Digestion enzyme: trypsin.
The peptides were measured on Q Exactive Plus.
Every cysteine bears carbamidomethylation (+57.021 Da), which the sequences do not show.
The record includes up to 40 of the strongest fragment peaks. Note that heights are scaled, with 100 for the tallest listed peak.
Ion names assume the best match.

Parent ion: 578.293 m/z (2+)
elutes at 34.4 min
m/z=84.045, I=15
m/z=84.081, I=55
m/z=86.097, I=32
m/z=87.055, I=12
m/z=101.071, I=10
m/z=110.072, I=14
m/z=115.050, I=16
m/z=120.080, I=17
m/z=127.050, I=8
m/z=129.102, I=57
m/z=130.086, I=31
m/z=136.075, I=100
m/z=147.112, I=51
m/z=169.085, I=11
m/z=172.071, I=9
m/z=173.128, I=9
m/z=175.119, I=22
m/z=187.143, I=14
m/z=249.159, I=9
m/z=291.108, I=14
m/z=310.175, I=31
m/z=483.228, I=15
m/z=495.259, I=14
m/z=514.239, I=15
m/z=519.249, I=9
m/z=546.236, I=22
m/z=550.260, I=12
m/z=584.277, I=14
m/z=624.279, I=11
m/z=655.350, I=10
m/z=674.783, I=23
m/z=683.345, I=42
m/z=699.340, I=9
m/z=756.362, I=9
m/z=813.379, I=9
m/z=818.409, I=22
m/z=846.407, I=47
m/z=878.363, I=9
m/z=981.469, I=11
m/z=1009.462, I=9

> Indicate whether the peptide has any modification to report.
No, none.

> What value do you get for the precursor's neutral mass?
With 1.00728 as the proton mass, (m/z − 1.00728) × 2 = 1154.571 Da.

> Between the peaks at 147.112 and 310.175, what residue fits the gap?
The match is tyrosine (Y): gap 163.063, residue mass 163.063.

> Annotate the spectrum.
{"y1 +K": 147.11, "y2 +Y": 310.18, "b4": 483.23, "b5 +T": 584.28, "b6 +V": 683.35, "b7 +Y": 846.41, "b8 +Y": 1009.46, "y1-H2O": 129.10, "y1-NH3": 130.09, "a1": 87.06, "a6": 655.35, "a7": 818.41, "a8": 981.47, "imm K-NH3": 84.08, "imm Y": 136.08}

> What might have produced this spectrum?
NRPDTVYYK, very high, 99%

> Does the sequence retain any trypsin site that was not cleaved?
There are none.

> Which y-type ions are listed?
y1 and y2.

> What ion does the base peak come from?
At m/z 136.075: imm Y, corresponding to the immonium ion of tyrosine.